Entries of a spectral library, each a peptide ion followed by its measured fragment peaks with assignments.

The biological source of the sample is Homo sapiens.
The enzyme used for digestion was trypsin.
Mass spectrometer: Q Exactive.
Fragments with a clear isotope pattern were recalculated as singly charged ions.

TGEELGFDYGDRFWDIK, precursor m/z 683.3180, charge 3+
101.071; 61,
102.055; 390 [imm(E)],
110.072; 79,
113.071; 60,
115.050; 36,
120.081; 456 [imm(F)],
129.102; 497 [y1-18],
130.050; 81,
130.065; 60,
130.086; 437 [y1-17],
131.081; 342 [a2],
136.076; 156 [imm(Y)],
141.066; 128 [b2-18],
143.118; 28 [LG-28 internal],
147.113; 781 [y1],
157.133; 61,
159.076; 825 [b2],
159.091; 85 [imm(W)],
170.045; 34,
171.113; 35 [LG internal],
175.119; 35,
177.102; 210 [GF-28 internal],
187.071; 349 [GE internal],
187.144; 31,
195.076; 31,
197.129; 73,
201.123; 41,
205.097; 72 [GF internal],
213.087; 39,
215.139; 178 [EL-28 internal],
223.107; 30,
225.124; 67 [EL-18 internal],
231.097; 92 [EE-28 internal],
241.082; 137 [EE-18 internal],
242.186; 119 [y2-18],
243.134; 76 [EL internal],
251.099; 83,
259.092; 249 [EE internal],
260.124; 64 [a3],
260.197; 999 [y2],
270.108; 134 [b3-18],
288.119; 386 [b3],
298.102; 40 [GEE-18 internal],
302.114; 32 [WD internal],
316.114; 215 [GEE internal],
320.124; 152 [GFD internal],
326.170; 39,
354.126; 57,
354.167; 57,
356.181; 36,
365.184; 29,
375.224; 98 [y3],
381.139; 40,
383.192; 34,
399.150; 90 [b4-18],
401.210; 34,
411.186; 28,
417.161; 205 [b4],
429.203; 29,
433.209; 45 [LGFD internal],
449.184; 30 [FWD internal],
485.225; 51,
502.254; 29,
512.237; 29 [b5-18],
516.312; 32,
561.306; 140 [y4],
605.282; 123 [DRFW internal],
623.350; 27,
702.298; 40,
708.379; 28,
777.330; 157,
837.469; 33,
864.473; 110 [y6],
940.394; 403,
1018.500; 35,
1021.576; 37,
1036.523; 190 [y8],
1053.481; 35,
1055.420; 225,
1071.483; 43,
1116.481; 31,
1144.476; 47,
1182.542; 39,
1187.515; 57,
1199.582; 375 [y9],
1201.601; 32,
1202.489; 167,
1259.511; 857,
1314.609; 266 [y10],
1372.598; 425,
1461.665; 36,
1461.677; 92 [y11],
1483.628; 73,
1485.647; 30,
1501.644; 81,
1518.698; 653 [y12],
1631.783; 255 [y13],
1687.677; 36,
1742.813; 61 [y14-18],
1760.823; 80 [y14]
Match probability: 0.99

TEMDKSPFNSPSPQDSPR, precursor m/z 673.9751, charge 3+
101.071; 84 [imm(Q)],
102.055; 28 [imm(E)],
104.053; 32 [imm(M)],
110.072; 34,
115.087; 37,
120.081; 71 [imm(F)],
129.102; 193,
136.076; 88,
140.070; 116,
147.113; 20,
157.097; 112 [SP-28 internal],
159.092; 20,
168.065; 40,
171.112; 26,
171.148; 28,
175.119; 108 [y1],
181.096; 21,
185.092; 167 [SP internal],
187.144; 67,
199.144; 20,
202.083; 29 [NS internal],
203.103; 589 [a2],
217.134; 36,
226.118; 82 [PQ internal],
231.097; 381 [b2],
244.129; 34 [DK internal],
246.156; 23,
255.146; 28 [y2-17],
258.891; 19,
272.123; 24 [SPS internal],
313.980; 20,
333.455; 21,
341.662; 22 [y6-17^2],
359.205; 195 [y3],
370.265; 18,
394.191; 34,
442.218; 22 [y8^2],
444.191; 21,
446.203; 40 [SPFN internal],
462.201; 80 [MDKS internal],
474.227; 57 [y4],
503.261; 33,
519.288; 36,
560.262; 20,
585.982; 20,
602.284; 94 [y5],
659.346; 25,
661.329; 24,
668.358; 23,
682.311; 36 [y6-17],
692.292; 73 [b6],
699.342; 999 [y6],
786.375; 198 [y7],
820.362; 30,
866.408; 35 [y8-17],
883.425; 814 [y8],
970.452; 116 [y9],
971.439; 36,
1084.499; 36 [y10],
1328.607; 104 [y12]
Match probability: 0.99